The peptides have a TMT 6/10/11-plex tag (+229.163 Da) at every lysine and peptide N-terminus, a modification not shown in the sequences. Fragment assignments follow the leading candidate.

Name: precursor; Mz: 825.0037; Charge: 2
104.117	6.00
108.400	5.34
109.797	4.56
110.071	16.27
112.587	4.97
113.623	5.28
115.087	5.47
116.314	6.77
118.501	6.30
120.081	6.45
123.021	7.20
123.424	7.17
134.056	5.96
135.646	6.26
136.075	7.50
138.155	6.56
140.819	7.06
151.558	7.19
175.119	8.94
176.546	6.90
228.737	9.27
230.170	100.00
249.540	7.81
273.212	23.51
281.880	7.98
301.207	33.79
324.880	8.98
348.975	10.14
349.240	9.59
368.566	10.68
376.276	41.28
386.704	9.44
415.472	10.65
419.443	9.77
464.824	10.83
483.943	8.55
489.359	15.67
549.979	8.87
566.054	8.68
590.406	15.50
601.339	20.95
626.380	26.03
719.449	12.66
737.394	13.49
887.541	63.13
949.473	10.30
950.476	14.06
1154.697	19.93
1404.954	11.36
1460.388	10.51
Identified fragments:
ion	m/z
y1	376.276
y2	489.359
y3	590.406
y4	719.449
y6	887.541
y9	1154.697
y10²⁺	626.380
b1	301.207
a1	273.212
tag ion	230.170
Top hit: APPPGLPAETIK
P(correct): 0.99
PTMs: only the fixed ones; Calculated monoisotopic mass: 1647.9965 Da; Share of listed intensity explained: 50%; Backbone bonds with an ion: 8 of 11; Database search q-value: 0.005; From protein: Cyclin-dependent kinase 4 (CDK4, P11802); Residues: 107-118; Species: Homo sapiens; Precursor neutral mass: 1647.993 Da; Order taken from the database: P4-L6, P7-A8

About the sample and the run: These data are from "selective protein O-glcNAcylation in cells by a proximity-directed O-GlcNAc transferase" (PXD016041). The sample was prepared from Homo sapiens. Proteins were cut into peptides with trypsin. Peptides were fragmented with HCD and the spectra were recorded on LTQ Orbitrap.